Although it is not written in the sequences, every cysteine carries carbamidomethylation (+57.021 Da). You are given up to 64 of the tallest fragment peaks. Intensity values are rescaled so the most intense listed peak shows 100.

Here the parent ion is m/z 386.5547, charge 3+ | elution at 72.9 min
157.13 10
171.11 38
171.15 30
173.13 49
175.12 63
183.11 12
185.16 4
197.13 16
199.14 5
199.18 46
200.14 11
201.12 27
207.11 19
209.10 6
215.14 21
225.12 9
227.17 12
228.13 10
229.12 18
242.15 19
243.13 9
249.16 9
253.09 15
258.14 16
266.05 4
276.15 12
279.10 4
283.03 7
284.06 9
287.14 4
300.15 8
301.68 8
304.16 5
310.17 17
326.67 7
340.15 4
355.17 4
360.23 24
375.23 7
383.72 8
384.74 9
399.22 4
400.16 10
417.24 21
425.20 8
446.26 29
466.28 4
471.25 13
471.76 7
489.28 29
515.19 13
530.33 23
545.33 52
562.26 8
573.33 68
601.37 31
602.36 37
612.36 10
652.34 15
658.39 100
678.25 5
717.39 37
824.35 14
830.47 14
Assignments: y1 (175.12); y3 (360.23); y4 (489.28); y5 (602.36); y5++ (301.68); y6 (717.39); y7 (830.47); b2 (199.14); y8-H2O++ (471.25); b3-H2O (310.17); a2 (171.15); internal-IEG (300.15)
Ranked matches:
- VVELDIEGKR, 99%
Bonds covered: 7 of 9
Protein's organism: Pseudomonas aeruginosa
Order not shown by the fragments: G8-K9

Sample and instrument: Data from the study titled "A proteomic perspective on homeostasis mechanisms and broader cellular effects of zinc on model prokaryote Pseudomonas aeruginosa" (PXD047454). Taxon: Pseudomonas aeruginosa PAO1. Proteomic study of how zinc availability affects Pseudomonas aeruginosa, comparing cultures grown in M9 minimal medium with or without 14.2 µM added Zn2+. Strain MPAO1 and a cntM knockout unable to make the zinc-complexing metabolite pseudopaline were used, with biological triplicates analysed by both DDA and DIA. The sample: material: cells; medium: M9 minimal medium; time: 16 h (mid-log phase). The peptides result from digestion with trypsin. Instrument: Q Exactive.